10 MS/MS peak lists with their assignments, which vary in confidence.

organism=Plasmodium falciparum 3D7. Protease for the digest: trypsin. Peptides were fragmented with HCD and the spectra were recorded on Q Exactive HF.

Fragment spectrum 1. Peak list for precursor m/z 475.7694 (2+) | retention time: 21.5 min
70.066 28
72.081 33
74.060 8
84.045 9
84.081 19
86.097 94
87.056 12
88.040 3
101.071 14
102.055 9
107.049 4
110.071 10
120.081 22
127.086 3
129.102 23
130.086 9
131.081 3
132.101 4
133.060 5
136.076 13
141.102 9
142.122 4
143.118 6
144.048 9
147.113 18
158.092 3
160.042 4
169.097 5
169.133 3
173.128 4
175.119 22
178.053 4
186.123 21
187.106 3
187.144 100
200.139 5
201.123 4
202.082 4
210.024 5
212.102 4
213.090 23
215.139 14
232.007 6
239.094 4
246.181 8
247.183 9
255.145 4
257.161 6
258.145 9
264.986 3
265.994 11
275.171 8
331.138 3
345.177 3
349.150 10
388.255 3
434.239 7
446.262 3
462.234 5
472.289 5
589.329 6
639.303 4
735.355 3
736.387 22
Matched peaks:
147.113 y1 +K
275.171 y2 +Q
388.255 y3 +I
589.329 y5 +SN
215.139 b2 +TI
129.102 y1-H2O
130.086 y1-NH3
257.161 y2-H2O
258.145 y2-NH3
74.060 a1
187.144 a2
202.082 internal-SN
331.138 internal-FSN-H2O
349.150 internal-FSN
462.234 internal-IFSN
84.045 Imm-Q-NH3
84.081 Imm-K-NH3
86.097 Imm-L/I
87.056 Imm-N
101.071 Imm-Q
120.081 Imm-F
Interpretation: TIFSNIQK
Probability correct: 0.80
Lower-ranked matches: -

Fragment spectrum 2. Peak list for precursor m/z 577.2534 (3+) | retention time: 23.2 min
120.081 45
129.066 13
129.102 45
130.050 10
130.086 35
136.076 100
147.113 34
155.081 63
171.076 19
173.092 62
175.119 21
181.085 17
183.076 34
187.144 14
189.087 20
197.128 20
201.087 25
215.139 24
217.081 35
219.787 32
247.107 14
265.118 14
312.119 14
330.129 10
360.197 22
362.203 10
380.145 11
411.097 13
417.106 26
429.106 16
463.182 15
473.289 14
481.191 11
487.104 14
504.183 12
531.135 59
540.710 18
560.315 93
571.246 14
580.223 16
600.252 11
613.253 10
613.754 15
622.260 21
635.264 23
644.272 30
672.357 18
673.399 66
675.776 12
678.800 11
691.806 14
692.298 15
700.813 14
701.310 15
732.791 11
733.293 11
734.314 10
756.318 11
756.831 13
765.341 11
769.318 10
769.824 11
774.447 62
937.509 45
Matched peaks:
147.113 y1 +K
362.203 y3 +NT
644.272 y11^2
700.813 y12^2 +I
765.341 y13^2 +E
201.087 b2 +EA
330.129 b3 +E
129.102 y1-H2O
130.086 y1-NH3
635.264 y11-H2O^2
691.806 y12-H2O^2
692.298 y12-NH3^2
183.076 b2-H2O
312.119 b3-H2O
173.092 a2
571.246 prec-H2O^3
701.310 y12^2 13C
Interpretation: EAEIAETENTLENTK, carrying a calcium ion in place of two protons (+37.947 Da) at an undetermined site
Probability correct: 0.40
Lower-ranked matches: -

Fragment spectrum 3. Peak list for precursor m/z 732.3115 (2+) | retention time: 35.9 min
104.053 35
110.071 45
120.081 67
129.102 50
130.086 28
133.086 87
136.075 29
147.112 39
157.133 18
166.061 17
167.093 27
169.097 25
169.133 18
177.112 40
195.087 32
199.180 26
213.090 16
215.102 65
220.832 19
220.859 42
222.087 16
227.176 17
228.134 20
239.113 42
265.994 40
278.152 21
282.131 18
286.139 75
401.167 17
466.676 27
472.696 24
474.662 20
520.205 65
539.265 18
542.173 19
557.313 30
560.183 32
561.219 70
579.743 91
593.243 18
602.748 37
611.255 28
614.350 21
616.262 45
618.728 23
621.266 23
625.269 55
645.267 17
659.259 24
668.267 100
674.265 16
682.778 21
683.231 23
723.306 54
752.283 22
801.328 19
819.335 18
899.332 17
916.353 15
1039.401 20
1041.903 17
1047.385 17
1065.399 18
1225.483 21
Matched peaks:
147.112 y1 +K
278.152 y2 +M
539.265 y4 +NF
1065.399 y8
625.269 y10^2 +AL
682.778 y11^2 +D
215.102 b2 +VD
286.139 b3 +A
683.231 b6 +LMD[Cation:Ca]
1039.401 b9 +EIN
129.102 y1-H2O
130.086 y1-NH3
916.353 y7-H2O
1047.385 y8-H2O
616.262 y10-H2O^2
674.265 y11-NH3^2
723.306 prec-H2O^2
104.053 Imm-M
120.081 Imm-F
Interpretation: VDALMDEINFMK with a calcium ion in place of two protons (+37.947 Da); the site is not settled
Probability correct: 0.90
Lower-ranked matches: -

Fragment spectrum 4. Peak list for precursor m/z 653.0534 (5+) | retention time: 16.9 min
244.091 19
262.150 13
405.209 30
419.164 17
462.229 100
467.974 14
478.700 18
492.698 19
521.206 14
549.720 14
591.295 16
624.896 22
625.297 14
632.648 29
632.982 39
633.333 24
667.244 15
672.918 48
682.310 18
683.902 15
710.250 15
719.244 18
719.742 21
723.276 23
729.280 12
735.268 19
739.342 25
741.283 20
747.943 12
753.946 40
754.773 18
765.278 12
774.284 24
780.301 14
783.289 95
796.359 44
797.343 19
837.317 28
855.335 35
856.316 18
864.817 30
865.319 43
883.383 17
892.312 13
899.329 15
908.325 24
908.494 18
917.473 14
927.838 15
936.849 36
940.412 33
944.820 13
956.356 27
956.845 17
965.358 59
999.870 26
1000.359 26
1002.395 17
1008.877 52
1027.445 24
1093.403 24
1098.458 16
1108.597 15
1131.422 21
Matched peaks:
405.209 y5
462.229 y6 +G
625.297 y7 +Y
682.310 y8 +G
739.342 y9 +G
796.359 y10 +G
883.383 y11 +S
940.412 y12 +G
1027.445 y13 +S
754.773 y18^2
783.289 y19^2 +G
864.817 y20^2 +Y
908.325 y21^2 +S
936.849 y22^2 +G
965.358 y23^2 +G
1008.877 y24^2 +S
855.335 b12
1002.395 b13 +F
774.284 y19-H2O^2
856.316 y20-NH3^2
899.329 y21-H2O^2
927.838 y22-H2O^2
956.356 y23-H2O^2
956.845 y23-NH3^2
999.870 y24-H2O^2
1000.359 y24-NH3^2
1093.403 y26-NH3^2
780.301 b11-H2O
837.317 b12-H2O
419.164 b12-H2O^2
492.698 b13-H2O^2
521.206 b14-H2O^2
549.720 b15-H2O^2
244.091 internal-GGE
865.319 y20^2 13C
Interpretation: GGSGGSHGGGSGFGGESGGSYGGGEEASGSGGGYGGGSGK + a calcium ion in place of two protons (+37.947 Da) (site open)
Probability correct: 0.40
Lower-ranked matches: -

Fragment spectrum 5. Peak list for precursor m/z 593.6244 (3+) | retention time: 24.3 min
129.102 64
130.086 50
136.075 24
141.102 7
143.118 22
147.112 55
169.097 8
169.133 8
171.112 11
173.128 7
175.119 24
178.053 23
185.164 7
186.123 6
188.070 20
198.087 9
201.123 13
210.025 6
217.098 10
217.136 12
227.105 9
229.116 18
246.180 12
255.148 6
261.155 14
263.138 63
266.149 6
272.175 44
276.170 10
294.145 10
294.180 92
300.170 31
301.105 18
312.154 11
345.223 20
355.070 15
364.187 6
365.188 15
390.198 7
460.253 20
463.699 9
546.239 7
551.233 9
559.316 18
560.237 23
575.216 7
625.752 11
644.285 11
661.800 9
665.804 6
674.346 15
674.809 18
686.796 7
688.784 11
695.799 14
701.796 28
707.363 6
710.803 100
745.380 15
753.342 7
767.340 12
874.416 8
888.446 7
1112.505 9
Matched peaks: -
Interpretation: not identified

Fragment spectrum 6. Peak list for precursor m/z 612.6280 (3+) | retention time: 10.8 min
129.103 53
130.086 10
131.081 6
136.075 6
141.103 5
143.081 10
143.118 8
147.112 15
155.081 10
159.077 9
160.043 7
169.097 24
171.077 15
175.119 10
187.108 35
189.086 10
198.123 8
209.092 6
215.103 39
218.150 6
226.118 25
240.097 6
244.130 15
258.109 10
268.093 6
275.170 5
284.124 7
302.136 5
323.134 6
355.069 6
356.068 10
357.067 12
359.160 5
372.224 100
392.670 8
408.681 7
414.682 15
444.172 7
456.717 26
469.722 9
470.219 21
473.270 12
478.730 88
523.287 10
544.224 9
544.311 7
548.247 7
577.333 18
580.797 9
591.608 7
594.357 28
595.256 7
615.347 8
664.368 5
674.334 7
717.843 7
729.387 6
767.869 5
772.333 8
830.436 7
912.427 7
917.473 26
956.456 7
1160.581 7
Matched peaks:
147.112 y1 +K
218.150 y2 +A
275.170 y3 +G
372.224 y4 +P
473.270 y5 +T
544.311 y6 +A
615.347 y7 +A
729.387 y8 +N
830.436 y9 +T
917.473 y10 +S
523.287 y11^2 +K
1160.581 y12 +N[Deamidated]
580.797 y12^2
767.869 y16^2
215.103 b2 +VD
302.136 b3 +S
129.103 y1-H2O
130.086 y1-NH3
284.124 b3-H2O
772.333 b16-H2O^2
187.108 a2
226.118 internal-PGA
244.130 internal-AAT
Interpretation: VDSTSADN[Deamidated]KSTNAATPGAK
Probability correct: 0.98
Lower-ranked matches: -
Share of listed intensity explained: 47%
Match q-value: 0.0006
Residues the ladder does not order: V1-D2, T4-D7

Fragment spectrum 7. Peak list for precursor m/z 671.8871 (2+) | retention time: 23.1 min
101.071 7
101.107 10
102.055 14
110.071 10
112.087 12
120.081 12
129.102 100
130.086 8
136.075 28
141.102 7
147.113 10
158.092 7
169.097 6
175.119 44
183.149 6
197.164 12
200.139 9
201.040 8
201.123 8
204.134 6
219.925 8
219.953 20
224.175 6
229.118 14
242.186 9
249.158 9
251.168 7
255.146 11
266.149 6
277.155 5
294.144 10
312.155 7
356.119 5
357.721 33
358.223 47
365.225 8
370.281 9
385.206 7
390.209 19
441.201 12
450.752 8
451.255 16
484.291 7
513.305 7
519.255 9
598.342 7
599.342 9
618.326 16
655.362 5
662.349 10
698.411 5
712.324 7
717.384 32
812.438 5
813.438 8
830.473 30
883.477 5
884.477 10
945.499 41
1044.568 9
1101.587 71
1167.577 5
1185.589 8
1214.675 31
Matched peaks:
147.113 y1 +K
945.499 y8
1101.587 y9 +K[Formyl]
1214.675 y10 +L
242.186 b2 +KL
129.102 y1-H2O
130.086 y1-NH3
224.175 b2-H2O
101.107 a1
370.281 a3
101.071 Imm-Q
102.055 Imm-E
Interpretation: KLK[Formyl]SNQEINLK
Probability correct: 0.85
Lower-ranked matches: -
Share of listed intensity explained: 34%
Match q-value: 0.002
Residues the ladder does not order: S4-L10

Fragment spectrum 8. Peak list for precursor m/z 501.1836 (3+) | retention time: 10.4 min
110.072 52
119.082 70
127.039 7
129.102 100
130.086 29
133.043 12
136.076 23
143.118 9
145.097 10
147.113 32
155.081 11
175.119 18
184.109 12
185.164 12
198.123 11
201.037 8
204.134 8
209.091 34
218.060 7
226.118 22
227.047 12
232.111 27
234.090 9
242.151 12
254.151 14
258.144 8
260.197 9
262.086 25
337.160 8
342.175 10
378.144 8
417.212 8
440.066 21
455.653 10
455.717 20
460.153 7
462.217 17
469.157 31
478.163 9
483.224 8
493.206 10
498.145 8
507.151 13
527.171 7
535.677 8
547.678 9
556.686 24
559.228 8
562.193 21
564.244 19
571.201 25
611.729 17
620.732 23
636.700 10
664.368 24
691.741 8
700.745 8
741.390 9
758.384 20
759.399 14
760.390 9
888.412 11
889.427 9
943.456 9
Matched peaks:
147.113 y1 +K
493.206 y4 +GC[Carbamidomethyl]E
564.244 y5 +A
478.163 y8^2 +E[Cation:Ca]SH
535.677 y9^2 +D
571.201 y10^2 +A
620.732 y11^2 +V
700.745 y12^2 +C[Carbamidomethyl]
262.086 b2 +TC[Carbamidomethyl]
129.102 y1-H2O
130.086 y1-NH3
258.144 y2-H2O
469.157 y8-H2O^2
527.171 y9-NH3^2
562.193 y10-H2O^2
611.729 y11-H2O^2
691.741 y12-H2O^2
234.090 a2
110.072 Imm-H
133.043 Imm-C(cam)
Interpretation: TC[Carbamidomethyl]VADESHAGC[Carbamidomethyl]EK, carrying a calcium ion in place of two protons (+37.947 Da) at an undetermined site
Probability correct: 0.90
Lower-ranked matches: -

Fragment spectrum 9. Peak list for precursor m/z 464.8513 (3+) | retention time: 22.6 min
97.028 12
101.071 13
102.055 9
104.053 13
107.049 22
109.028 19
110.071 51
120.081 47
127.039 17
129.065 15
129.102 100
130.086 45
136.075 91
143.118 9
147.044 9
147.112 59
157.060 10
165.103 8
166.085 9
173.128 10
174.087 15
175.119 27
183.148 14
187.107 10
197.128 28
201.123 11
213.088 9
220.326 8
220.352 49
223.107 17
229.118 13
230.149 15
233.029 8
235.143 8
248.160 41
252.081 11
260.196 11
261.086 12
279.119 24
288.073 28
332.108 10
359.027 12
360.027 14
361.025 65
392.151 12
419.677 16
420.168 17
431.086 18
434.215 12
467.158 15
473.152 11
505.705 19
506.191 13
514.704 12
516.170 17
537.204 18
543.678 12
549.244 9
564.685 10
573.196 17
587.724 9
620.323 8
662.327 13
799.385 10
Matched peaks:
147.112 y1 +K
248.160 y2 +T
514.704 y9^2
129.102 y1-H2O
130.086 y1-NH3
230.149 y2-H2O
505.705 y9-H2O^2
506.191 y9-NH3^2
587.724 y10-NH3^2
174.087 a2
104.053 Imm-M
136.075 Imm-Y
Interpretation: NSYGDLMNPDTK plus a calcium ion in place of two protons (+37.947 Da), site not determined
Probability correct: 0.35
Lower-ranked matches: -

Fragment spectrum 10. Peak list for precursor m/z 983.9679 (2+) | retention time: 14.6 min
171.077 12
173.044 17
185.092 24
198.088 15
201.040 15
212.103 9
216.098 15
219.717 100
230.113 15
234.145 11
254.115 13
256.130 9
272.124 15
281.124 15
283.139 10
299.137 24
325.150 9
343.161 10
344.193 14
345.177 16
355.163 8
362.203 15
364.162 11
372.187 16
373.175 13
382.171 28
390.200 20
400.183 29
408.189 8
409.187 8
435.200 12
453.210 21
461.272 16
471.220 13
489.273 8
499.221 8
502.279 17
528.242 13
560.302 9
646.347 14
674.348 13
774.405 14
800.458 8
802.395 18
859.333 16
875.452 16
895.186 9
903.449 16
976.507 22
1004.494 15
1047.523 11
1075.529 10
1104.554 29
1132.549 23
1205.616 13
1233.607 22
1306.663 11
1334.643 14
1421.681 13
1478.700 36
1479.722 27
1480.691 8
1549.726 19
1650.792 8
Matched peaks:
234.145 y2 +SK
362.203 y3 +Q
461.272 y4 +V
646.347 y6 +NA
774.405 y8 +GA
903.449 y9 +T[Formyl]
1004.494 y10 +T
1075.529 y11 +A
1132.549 y12 +G
1233.607 y13 +T
1334.643 y14 +T
1421.681 y15 +S
1478.700 y16 +G
1549.726 y17 +A
1650.792 y18 +T
216.098 b3 +GAS
344.193 y3-H2O
345.177 y3-NH3
198.088 b3-H2O
299.137 b4-H2O
400.183 b5-H2O
471.220 b6-H2O
528.242 b7-H2O
212.103 internal-TAG-H2O
230.113 internal-TAG
Interpretation: GASTTAGSTTGATT[Formyl]GANAVQSK
Probability correct: 0.35
Lower-ranked matches: GASTTAGSTTGAT[Formyl]TGANAVQSK (0.25); GASTTAGSTT[Formyl]GATTGANAVQSK (0.05)
The site of the modification is ambiguous.